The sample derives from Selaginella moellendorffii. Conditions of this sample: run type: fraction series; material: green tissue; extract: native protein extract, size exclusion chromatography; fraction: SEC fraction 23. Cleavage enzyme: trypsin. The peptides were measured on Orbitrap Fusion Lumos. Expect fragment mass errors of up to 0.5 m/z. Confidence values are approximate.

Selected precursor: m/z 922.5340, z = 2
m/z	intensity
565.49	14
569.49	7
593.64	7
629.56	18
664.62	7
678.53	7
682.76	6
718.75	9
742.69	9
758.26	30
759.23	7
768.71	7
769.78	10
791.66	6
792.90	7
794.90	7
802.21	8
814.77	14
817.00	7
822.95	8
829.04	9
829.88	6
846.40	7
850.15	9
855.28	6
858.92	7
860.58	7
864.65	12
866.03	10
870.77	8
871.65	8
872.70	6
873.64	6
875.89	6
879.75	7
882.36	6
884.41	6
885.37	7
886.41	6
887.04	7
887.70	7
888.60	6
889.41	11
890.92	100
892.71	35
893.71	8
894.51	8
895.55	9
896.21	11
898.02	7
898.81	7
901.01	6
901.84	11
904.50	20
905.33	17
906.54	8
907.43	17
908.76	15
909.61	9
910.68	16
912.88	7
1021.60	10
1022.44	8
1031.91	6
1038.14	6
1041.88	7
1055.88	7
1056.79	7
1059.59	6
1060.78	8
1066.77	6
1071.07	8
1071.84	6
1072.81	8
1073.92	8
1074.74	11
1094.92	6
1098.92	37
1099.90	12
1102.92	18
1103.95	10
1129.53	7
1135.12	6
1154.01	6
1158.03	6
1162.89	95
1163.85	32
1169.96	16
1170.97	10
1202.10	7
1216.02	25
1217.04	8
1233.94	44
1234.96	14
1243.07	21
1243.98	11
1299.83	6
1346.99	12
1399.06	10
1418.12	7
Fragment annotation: 629.56 -> y5, 742.69 -> y6 +L, 1162.89 -> y9 +PHW, 1233.94 -> y10 +A, 1346.99 -> y11 +I, 682.76 -> b7, 1102.92 -> b10 +PHW, 1216.02 -> b11 +L, 910.68 -> y7-H2O, 593.64 -> b6-H2O, 664.62 -> b7-H2O, 1103.95 -> b10 isotope, 1163.85 -> y9 isotope, 1217.04 -> b11 isotope, 1234.96 -> y10 isotope
Possible identities:
- VTLLAIAPHWLPM[Oxidation]PLR 98%
Modified residues: oxidation on M13
Calculated monoisotopic mass: 1843.0542 Da
Explained intensity: 26%
Backbone bonds with an ion: 5 of 15
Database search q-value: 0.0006
From protein: protein-disulfide reductase (SELMODRAFT_440252, D8RAI0)
Measured neutral mass: 1843.053 Da
Order not fixed by the main ion series: V1-A5, P8-W10, P12-R16